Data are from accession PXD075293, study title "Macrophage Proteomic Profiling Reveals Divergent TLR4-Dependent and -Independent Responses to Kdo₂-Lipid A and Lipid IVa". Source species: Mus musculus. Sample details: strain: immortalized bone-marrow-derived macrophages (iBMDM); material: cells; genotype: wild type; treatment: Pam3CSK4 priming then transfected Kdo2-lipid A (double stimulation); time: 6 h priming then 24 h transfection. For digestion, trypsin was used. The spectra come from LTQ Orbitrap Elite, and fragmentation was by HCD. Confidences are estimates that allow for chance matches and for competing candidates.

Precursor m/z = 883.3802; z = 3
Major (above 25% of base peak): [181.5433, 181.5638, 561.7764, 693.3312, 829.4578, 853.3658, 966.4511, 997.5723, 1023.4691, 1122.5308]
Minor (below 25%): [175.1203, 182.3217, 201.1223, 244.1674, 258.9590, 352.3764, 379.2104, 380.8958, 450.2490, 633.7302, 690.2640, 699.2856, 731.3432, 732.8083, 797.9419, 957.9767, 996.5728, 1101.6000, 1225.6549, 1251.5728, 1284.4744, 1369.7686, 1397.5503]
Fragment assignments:
175.1203  y1
379.2104  y3
450.2490  y4
561.7764  y10++
693.3312  y6
731.3432  y13-NH3++
853.3658  y7
966.4511  y8
1023.4691  y9
1122.5308  y10
1251.5728  y11
1284.4744  b11
1397.5503  b12
Putative peptide: ESFEGQM(+15.99)TEDNIEVGIC(+57.02)NEAGFR
Confidence in the match: probable
Mods: oxidation on M7 and carbamidomethylation on C17
Molecular formula: C109H166N30O43S2
Calculated monoisotopic mass: 2647.1166 Da
Error: +0.8 ppm
Backbone bonds with an ion: 10 of 22
Species: Mus musculus
Measured neutral mass: 2647.119 Da